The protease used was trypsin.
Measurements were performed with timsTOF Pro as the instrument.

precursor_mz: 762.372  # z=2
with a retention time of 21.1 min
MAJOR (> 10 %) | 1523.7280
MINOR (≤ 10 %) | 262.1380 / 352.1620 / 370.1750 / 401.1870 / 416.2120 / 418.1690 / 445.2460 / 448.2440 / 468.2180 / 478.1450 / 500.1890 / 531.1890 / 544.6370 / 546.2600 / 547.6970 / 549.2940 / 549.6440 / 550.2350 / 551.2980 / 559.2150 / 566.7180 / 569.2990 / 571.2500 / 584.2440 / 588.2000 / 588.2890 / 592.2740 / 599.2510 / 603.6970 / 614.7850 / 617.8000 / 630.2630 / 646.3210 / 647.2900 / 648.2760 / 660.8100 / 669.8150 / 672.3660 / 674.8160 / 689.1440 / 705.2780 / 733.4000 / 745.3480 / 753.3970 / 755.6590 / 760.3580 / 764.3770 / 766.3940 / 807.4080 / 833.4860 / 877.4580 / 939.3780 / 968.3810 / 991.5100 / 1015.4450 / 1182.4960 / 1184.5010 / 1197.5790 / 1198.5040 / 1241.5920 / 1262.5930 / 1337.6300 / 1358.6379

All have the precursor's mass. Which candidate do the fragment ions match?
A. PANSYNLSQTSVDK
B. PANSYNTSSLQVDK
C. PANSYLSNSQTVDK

The answer is PANSYNLSQTSVDK, option A.

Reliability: near certain
What each peak is:
| m/z | ion |
|---|---|
| 262.1380 | y_2 |
| 352.1620 | b_4-H2O |
| 370.1750 | b_4 |
| 448.2440 | y_4 |
| 549.2940 | y_5 |
| 630.2630 | b_6-NH3 |
| 647.2900 | b_6 |
| 669.8150 | y_12-NH3^2 |
| 760.3580 | b_7 |
| 764.3770 | y_7 |
| 877.4580 | y_8 |
| 991.5100 | y_9 |
| 1241.5920 | y_11 |
| 1262.5930 | b_12 |
| 1337.6300 | y_12-H2O |
| 1523.7280 | precursor |